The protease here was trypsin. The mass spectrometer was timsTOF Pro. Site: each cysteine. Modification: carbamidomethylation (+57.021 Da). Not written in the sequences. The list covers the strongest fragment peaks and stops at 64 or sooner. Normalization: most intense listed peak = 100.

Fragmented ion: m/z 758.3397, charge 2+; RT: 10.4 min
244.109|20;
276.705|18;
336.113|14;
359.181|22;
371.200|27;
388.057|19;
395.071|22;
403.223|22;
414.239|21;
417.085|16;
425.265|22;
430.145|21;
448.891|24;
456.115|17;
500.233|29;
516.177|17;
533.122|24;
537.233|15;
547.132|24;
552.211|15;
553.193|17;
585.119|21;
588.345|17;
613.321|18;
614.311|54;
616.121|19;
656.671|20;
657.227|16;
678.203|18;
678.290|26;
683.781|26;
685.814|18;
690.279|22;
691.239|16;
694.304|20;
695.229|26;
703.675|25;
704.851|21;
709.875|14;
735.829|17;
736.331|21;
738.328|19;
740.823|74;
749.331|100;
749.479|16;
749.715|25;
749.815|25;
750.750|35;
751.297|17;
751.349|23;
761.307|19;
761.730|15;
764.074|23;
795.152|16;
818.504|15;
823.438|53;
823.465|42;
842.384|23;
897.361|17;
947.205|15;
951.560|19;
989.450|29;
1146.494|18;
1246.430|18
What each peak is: 371.200 is y3, 613.321 is y5, 823.465 is y7, 951.560 is y8, 547.132 is b4-H2O, 749.331 is precursor-H2O²⁺
Rank 1: ECCDKPLLEKSH - 60%